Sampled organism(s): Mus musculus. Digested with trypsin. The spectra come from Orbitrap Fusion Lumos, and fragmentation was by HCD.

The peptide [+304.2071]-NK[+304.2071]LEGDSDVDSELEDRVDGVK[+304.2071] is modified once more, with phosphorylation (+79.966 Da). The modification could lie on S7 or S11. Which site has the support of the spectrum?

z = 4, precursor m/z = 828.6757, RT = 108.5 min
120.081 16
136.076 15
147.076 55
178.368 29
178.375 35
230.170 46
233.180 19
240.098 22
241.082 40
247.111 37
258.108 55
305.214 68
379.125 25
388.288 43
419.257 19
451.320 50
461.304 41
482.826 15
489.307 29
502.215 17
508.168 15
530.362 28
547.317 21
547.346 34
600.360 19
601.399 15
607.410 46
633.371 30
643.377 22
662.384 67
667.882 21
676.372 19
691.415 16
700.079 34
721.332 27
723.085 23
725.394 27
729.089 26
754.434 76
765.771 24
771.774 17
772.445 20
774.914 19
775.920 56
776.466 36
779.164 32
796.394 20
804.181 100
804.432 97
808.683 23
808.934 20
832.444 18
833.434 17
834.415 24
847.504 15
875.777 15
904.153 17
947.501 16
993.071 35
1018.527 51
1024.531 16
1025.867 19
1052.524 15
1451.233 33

The assignment to S7 agrees with y_11^2 at 775.920 and y_12^2 at 833.434, while the assignment to S11 does not. The modification resides on S7; written in full, [+304.2071]-NK[+304.2071]LEGDS[+79.9663]DVDSELEDRVDGVK[+304.2071].

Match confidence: secure
Peak assignments: 305.214 is cleaved tag | 419.257 is b_1 | 451.320 is y_1 | 482.826 is b_3^2 | 489.307 is y_6^2 | 547.346 is b_4^2 | 607.410 is y_3 | 633.371 is b_6^2 | 667.882 is y_9^2 | 721.332 is y_16^3 | 725.394 is b_8-H3PO4^2 | 775.920 is y_11^2 | 804.181 is parent-H3PO4^4 | 804.432 is parent-H3PO4^4+i | 832.444 is b_10-H3PO4^2 | 833.434 is y_12^2